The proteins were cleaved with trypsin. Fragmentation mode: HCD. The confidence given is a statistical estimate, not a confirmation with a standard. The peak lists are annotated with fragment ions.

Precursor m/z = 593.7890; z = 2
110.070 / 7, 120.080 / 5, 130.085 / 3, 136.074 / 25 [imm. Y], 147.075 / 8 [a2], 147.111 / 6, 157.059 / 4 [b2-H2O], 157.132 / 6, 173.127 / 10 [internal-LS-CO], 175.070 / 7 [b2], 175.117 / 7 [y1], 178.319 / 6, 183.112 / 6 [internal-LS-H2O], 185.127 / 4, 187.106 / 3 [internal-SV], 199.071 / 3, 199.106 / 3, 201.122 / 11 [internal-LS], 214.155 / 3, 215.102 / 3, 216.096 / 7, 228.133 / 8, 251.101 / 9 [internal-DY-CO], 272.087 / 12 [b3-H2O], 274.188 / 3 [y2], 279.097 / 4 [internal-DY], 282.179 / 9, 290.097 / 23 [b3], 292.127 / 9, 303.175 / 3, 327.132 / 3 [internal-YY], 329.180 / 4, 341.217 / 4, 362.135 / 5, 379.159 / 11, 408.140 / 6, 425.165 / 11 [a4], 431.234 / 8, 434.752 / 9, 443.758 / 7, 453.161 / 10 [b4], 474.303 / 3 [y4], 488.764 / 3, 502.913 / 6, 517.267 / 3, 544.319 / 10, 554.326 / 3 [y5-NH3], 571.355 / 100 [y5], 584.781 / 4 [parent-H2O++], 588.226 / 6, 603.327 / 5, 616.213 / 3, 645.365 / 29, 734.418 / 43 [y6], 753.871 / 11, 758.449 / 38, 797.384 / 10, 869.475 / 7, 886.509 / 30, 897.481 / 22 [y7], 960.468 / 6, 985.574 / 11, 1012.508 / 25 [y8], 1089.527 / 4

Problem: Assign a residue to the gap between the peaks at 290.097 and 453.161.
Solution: The spacing of 163.064 matches tyrosine (Y), whose residue mass is 163.063.

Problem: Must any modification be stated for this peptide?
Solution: Negative.

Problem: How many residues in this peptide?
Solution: 10 residues long.

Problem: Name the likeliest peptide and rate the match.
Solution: {"SSDYYPLSVR": 0.99}

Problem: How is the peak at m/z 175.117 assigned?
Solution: m/z 175.117 is due to y1, that is, the last residue (R), charge 1+.